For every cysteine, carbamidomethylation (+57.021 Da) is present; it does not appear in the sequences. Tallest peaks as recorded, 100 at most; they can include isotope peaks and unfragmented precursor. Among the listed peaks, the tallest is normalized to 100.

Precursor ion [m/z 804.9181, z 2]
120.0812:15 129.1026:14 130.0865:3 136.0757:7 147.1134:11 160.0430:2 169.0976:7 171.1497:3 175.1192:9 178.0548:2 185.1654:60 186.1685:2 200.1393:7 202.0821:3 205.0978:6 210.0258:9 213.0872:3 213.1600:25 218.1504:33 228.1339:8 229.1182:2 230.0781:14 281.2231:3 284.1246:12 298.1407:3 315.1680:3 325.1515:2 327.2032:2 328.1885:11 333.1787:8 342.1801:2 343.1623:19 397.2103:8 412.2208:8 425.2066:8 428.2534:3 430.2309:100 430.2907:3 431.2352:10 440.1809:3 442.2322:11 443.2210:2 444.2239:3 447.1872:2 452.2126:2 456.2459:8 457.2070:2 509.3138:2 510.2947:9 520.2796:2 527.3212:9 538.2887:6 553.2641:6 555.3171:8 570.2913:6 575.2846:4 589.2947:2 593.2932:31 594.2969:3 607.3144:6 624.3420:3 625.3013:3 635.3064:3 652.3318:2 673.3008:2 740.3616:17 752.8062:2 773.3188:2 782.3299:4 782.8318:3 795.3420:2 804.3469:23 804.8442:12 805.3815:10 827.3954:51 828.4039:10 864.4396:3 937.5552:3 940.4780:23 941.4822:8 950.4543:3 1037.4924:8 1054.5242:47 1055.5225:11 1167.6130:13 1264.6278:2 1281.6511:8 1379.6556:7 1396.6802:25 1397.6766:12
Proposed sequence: VLDNLNLSFYPDAK
Estimated probability: 99%
Mods: none
Chemical formula: C74H113N17O23
Matched intensity: 80%
Cleavages seen: 12 of 13
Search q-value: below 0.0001
Neutral mass: 1607.822 Da
Order not shown by the fragments: V1-L2
Peak assignments: y1 at 147.1134, y2 at 218.1504, y3 at 333.1787, y4 at 430.2309, y5 at 593.2932, y6 at 740.3616, y7 at 827.3954, y8 at 940.4780, y9 at 1054.5242, y10 at 1167.6130, y11 at 1281.6511, y12 at 1396.6802, b2 at 213.1600, b3 at 328.1885, b4 at 442.2322, b5 at 555.3171, y1-H2O at 129.1026, y1-NH3 at 130.0865, y2-H2O at 200.1393, y3-H2O at 315.1680, y4-H2O at 412.2208, y5-H2O at 575.2846, y9-NH3 at 1037.4924, y11-NH3 at 1264.6278, y12-NH3 at 1379.6556, b4-NH3 at 425.2066, b5-NH3 at 538.2887, b6-NH3 at 652.3318, a2 at 185.1654, a5 at 527.3212, int(DN-CO) at 202.0821, int(PD) at 213.0872, int(NL) at 228.1339, int(LD) at 229.1182, int(DN) at 230.0781, int(PDA) at 284.1246, int(NLN) at 342.1801, int(LDN) at 343.1623, int(LNLS) at 428.2534, int(YPDA) at 447.1872, int(LDNL) at 456.2459, int(DNLN) at 457.2070, immonium F at 120.0812, immonium Y at 136.0757, a2 iso1 at 186.1685, y4 iso1 at 431.2352, y5 iso1 at 594.2969, y7 iso1 at 828.4039, y8 iso1 at 941.4822, y9 iso1 at 1055.5225, y12 iso1 at 1397.6766

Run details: The proteins were cleaved with trypsin. The instrument used was Q Exactive.